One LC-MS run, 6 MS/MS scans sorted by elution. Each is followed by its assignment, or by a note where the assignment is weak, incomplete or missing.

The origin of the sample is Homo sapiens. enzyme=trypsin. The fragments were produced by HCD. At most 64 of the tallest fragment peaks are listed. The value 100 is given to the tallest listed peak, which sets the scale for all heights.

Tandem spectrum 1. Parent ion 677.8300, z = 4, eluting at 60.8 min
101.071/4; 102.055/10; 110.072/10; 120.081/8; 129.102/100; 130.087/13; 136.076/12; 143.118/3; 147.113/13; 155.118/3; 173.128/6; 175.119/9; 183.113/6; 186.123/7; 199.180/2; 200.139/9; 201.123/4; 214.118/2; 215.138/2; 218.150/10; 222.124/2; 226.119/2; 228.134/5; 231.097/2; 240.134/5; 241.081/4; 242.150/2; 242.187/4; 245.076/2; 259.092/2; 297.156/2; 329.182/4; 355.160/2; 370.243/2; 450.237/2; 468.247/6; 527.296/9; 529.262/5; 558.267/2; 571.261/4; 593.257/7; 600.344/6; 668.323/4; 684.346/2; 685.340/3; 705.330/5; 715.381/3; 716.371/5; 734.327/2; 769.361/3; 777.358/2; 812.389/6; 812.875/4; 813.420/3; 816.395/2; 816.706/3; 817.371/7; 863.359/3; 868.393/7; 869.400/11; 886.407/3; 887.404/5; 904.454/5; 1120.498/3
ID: LKQVEDEKNSFREQLEEEEEAK with an M+1 precursor
Chance of being right: 40%
Other candidates: LKQVEDEKNSFREQ(deam)LEEEEEAK (35%); LKQVEDEKN(deam)SFREQLEEEEEAK (10%)
Peak assignments (top candidate): 129.10 = y1-H2O; 147.11 = y1; 130.09 = y1-NH3; 869.40 = y14++; 218.15 = y2; 102.06 = E immonium; 200.14 = y2-H2O; 120.08 = F immonium; 812.39 = y13++; 329.18 = y3-H2O; 101.07 = Q immonium; 201.12 = y2-NH3; 242.19 = b2; 863.36 = y7; 734.33 = y6; 370.24 = b3

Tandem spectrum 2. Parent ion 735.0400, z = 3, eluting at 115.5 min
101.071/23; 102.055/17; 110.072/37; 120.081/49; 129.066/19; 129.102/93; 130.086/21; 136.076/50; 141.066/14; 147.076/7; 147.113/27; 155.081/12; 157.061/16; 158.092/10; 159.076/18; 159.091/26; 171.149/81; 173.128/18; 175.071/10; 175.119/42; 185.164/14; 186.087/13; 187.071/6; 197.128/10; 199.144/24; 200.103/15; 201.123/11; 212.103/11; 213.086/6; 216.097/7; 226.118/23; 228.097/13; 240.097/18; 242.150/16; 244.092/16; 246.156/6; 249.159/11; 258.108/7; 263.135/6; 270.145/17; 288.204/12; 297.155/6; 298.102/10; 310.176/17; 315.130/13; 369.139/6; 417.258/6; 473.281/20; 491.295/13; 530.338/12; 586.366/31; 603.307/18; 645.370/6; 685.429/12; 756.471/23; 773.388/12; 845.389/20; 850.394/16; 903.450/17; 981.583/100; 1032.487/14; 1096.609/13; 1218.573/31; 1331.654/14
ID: VVSSLQQEIWEEEDLNRK with an M+1 precursor
Chance of being right: 90%
Peak assignments: 129.10 = y1-H2O; 171.15 = a2; 1218.57 = y9; 147.11 = y1; 159.09 = W immonium; 199.14 = b2; 101.07 = Q immonium; 130.09 = y1-NH3; 102.06 = E immonium; 903.45 = y7; 850.39 = y13-NH3++; 1032.49 = y8; 1331.65 = y10; 530.34 = y4; 417.26 = y3; 645.37 = y5

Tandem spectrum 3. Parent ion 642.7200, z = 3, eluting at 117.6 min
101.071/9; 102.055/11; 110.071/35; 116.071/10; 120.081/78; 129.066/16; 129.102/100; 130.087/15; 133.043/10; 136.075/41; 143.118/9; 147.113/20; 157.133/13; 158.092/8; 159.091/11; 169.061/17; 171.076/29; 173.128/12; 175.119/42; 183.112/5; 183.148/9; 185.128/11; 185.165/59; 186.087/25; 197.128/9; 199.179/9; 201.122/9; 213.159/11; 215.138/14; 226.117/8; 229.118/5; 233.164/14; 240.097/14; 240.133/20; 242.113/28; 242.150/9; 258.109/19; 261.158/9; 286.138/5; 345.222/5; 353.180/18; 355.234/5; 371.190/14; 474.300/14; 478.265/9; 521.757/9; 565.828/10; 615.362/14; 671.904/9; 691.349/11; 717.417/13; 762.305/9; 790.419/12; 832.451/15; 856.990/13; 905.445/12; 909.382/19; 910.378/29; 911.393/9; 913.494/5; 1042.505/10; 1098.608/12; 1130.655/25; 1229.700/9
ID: VIEQLLVGLKDKDTVVR with an M+1 precursor
Chance of being right: 90%
Peak assignments: 185.17 = a2; 175.12 = y1; 1130.66 = y10; 353.18 = int. IEQ-H2O; 832.45 = y7; 615.36 = y11++; 371.19 = int. IEQ; 474.30 = y4; 856.99 = y15++; 717.42 = y6; 102.06 = E immonium; 213.16 = b2; 565.83 = y10++; 671.90 = y12++; 101.07 = Q immonium; 1229.70 = y11; 158.09 = y1-NH3; 355.23 = int. QLL

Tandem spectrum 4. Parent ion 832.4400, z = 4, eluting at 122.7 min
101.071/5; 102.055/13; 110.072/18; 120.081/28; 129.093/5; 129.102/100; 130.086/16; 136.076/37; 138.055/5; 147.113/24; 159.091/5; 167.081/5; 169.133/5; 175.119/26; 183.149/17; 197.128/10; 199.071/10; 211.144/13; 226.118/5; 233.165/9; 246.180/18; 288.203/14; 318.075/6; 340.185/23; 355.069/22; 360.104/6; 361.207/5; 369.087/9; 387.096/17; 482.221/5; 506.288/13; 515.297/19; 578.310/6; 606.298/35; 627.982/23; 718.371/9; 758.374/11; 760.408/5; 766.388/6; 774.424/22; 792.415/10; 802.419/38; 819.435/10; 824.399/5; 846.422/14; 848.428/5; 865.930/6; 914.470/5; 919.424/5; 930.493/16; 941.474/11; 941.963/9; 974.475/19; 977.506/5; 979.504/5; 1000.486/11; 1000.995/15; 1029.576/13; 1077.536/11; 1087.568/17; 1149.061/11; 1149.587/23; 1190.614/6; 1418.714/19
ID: RAASGYPVKVPLEVQEADEAKLQQTEAELR with an M+1 precursor
Chance of being right: 85%
Peak assignments: 802.42 = b8; 136.08 = Y immonium; 606.30 = b6; 175.12 = y1; 340.19 = int. PLE; 774.42 = a8; 515.30 = b10++; 974.48 = y8; 1087.57 = y9; 846.42 = y7; 288.20 = y2; 102.06 = E immonium; 1029.58 = b10; 506.29 = b10-H2O++; 792.42 = y14-H2O++; 718.37 = y6; 766.39 = y20+++; 865.93 = y15++; 979.50 = y17++; 101.07 = Q immonium

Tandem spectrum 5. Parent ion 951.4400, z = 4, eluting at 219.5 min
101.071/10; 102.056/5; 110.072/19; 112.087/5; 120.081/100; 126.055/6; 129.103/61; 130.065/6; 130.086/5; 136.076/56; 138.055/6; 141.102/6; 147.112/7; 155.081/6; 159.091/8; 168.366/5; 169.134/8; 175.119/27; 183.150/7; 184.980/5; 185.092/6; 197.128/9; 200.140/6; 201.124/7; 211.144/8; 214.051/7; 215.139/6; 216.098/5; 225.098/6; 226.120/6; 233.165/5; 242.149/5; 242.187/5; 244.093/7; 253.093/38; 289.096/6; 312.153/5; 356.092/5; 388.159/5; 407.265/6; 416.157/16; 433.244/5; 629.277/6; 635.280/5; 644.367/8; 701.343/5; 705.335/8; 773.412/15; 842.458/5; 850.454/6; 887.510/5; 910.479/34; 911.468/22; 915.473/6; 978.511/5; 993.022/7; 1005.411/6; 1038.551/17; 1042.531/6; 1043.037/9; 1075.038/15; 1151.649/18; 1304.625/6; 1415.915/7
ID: QN(deam)FKGFDDNNDDFLTMAEC(cam)QFIIKHELENLR
Chance of being right: 25%
Other candidates: Q(deam)NFKGFDDNNDDFLTMAEC(cam)QFIIKHELENLR (25%); QNFKGFDDN(deam)NDDFLTMAEC(cam)QFIIKHELENLR (15%); QNFKGFDDNN(deam)DDFLTMAEC(cam)QFIIKHELENLR (15%)
Peak assignments (top candidate): 120.08 = F immonium; 910.48 = y7; 175.12 = y1; 110.07 = H immonium; 1151.65 = y9; 1038.55 = y8; 773.41 = y6; 101.07 = a1; 644.37 = y5; 705.34 = b6-H2O; 244.09 = b2; 850.45 = y13++; 112.09 = R-NH3 immonium; 216.10 = a2; 102.06 = E immonium

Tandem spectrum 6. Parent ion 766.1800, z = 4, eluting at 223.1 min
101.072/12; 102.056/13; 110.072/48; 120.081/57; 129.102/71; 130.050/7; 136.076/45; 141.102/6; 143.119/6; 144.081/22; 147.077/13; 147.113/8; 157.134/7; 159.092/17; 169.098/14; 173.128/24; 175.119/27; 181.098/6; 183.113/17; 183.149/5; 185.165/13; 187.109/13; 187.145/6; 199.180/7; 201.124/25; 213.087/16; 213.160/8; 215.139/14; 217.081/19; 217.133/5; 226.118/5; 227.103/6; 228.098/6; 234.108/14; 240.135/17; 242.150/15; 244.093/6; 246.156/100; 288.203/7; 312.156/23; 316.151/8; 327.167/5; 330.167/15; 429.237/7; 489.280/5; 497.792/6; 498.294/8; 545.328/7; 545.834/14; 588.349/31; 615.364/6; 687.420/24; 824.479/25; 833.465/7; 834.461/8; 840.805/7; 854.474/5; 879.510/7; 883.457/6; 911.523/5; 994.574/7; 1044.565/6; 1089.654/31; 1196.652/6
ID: ISEVLQKLQNEILKDLSDGIHVVKDAR with an M+1 precursor
Chance of being right: 35%
Other candidates: ISEVLQKLQN(deam)EILKDLSDGIHVVKDAR (20%); ISEVLQ(deam)KLQNEILKDLSDGIHVVKDAR (15%); ISEVLQKLQ(deam)NEILKDLSDGIHVVKDAR (15%)
Peak assignments (top candidate): 246.16 = y2; 110.07 = H immonium; 588.35 = y5; 175.12 = y1; 201.12 = b2; 824.48 = y7; 173.13 = a2; 687.42 = y6; 312.16 = b3-H2O; 217.08 = int. SE; 183.11 = b2-H2O; 242.15 = int. LQ; 330.17 = b3; 185.17 = int. VL-CO; 102.06 = E immonium; 101.07 = Q immonium; 316.15 = int. SEV; 498.29 = y9++ isotope; 213.16 = int. VL; 429.24 = b4; 994.57 = y9; 833.47 = y15++; 497.79 = y9++; 1196.65 = y11; 181.10 = y3++; 244.09 = int. NE; 489.28 = y4